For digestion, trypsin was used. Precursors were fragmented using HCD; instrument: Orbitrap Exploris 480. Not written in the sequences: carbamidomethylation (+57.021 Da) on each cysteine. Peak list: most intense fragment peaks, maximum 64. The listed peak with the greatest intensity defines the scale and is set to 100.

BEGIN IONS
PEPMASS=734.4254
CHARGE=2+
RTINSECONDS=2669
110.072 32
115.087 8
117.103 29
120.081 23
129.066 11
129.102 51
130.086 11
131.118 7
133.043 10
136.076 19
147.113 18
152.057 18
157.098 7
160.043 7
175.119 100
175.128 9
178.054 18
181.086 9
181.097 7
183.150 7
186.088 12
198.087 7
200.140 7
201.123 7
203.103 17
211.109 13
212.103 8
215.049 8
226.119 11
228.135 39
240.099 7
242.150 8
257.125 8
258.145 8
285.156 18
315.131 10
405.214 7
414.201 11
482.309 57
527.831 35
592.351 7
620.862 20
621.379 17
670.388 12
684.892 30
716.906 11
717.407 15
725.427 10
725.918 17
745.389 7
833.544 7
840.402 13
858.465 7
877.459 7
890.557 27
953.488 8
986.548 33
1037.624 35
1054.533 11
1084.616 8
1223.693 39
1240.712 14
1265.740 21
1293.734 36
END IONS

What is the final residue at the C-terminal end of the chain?
R, arginine.

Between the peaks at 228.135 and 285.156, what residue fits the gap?
The distance between the peaks is 57.021, which fits the residue mass of glycine (G), 57.021.

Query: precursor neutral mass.
1466.836 Da, found by subtracting 1.00728 from the m/z and multiplying the difference by 2.

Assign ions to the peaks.
175.119 y1 +R, 482.309 y4 +PPL, 527.831 y9^2, 592.351 y10^2 +Q[Deamidated], 1240.712 y11 +G, 620.862 y11^2, 684.892 y12^2 +Q, 228.135 b2 +VQ, 285.156 b3 +G, 414.201 b4 +Q[Deamidated], 986.548 b9, 1293.734 b12 +PPL, 621.379 y5-NH3, 833.544 y7-NH3, 890.557 y8-NH3, 1037.624 y9-NH3, 1223.693 y11-NH3, 211.109 b2-NH3, 200.140 a2, 1265.740 a12, 725.427 parent-H2O^2, 725.918 parent-NH3^2, 129.102 internal-GV-CO, 157.098 internal-GV, 186.088 internal-QG, 315.131 internal-QGQ[Deamidated], 120.081 F immonium

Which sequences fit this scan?
VQGQ[Deamidated]FGVIRPPLR
Confidence: 0.99

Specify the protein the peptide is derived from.
Cruciferin CRU4 (CRU4, P33522, Brassica napus), residues 251 to 263; it is shared, with other genes numbering 5.

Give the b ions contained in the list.
b2, b3, b4, b9 and b12.

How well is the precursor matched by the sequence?
By calculation the m/z is 734.4252, which means an error of +0.3 ppm.